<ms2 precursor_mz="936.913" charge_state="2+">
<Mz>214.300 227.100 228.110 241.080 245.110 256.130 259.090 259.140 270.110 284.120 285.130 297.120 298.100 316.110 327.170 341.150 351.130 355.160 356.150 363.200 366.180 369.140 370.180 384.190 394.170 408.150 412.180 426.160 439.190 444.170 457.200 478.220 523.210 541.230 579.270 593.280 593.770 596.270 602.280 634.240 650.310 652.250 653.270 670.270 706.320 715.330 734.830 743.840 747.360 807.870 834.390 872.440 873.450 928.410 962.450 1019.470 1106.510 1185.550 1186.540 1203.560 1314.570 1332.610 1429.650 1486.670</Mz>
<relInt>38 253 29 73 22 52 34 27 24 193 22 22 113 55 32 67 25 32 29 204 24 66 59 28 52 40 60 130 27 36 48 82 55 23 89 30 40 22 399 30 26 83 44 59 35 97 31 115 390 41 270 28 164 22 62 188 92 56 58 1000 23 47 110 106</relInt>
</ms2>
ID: EEGAGPEPSGQSPATDSTR [very strong, 99%]
Molecular formula: C74H117N23O34
Calculated mass: 1871.8133 Da
Explained intensity: 81%
Bond coverage: 15 of 18
Protein's organism: Rattus norvegicus
Neutral mass: 1871.811 Da
Residues whose order the peaks leave open: S17-R19
Ion assignments: {"y12": 1203.560, "y12²⁺": 602.280, "y7": 747.360, "y8": 834.390, "PE internal": 227.100, "y3": 363.200, "y10": 1019.470, "b5-H2O": 426.160, "y15²⁺": 743.840, "b3-H2O": 298.100, "y14": 1429.650, "y15": 1486.670, "y14²⁺": 715.330, "y11": 1106.510, "y5": 579.270, "b7-H2O": 652.250, "y4": 478.220, "b2-H2O": 241.080, "b4-H2O": 369.140, "y9": 962.450, "b7": 670.270, "y12-NH3": 1186.540, "y12-H2O": 1185.550, "b3": 316.110, "b6-H2O": 523.210, "SPA internal": 256.130, "PSGQS internal": 457.200, "y13": 1332.610, "y17²⁺": 807.870, "y12-NH3²⁺": 593.770, "b5": 444.170, "y14-H2O²⁺": 706.320, "b2": 259.090, "AGPE internal": 355.160, "y15-H2O²⁺": 734.830, "y12-H2O²⁺": 593.280, "y2-NH3": 259.140, "y6": 650.310, "y13-H2O": 1314.570, "b6": 541.230, "prec-NH3²⁺": 928.410}

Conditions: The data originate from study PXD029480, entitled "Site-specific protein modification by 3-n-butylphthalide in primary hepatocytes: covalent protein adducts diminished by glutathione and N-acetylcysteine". Sample from Rattus norvegicus. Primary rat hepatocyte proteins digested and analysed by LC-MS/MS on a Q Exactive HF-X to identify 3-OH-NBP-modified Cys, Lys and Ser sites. The enzyme used for digestion was trypsin. Data were collected on Q Exactive HF-X.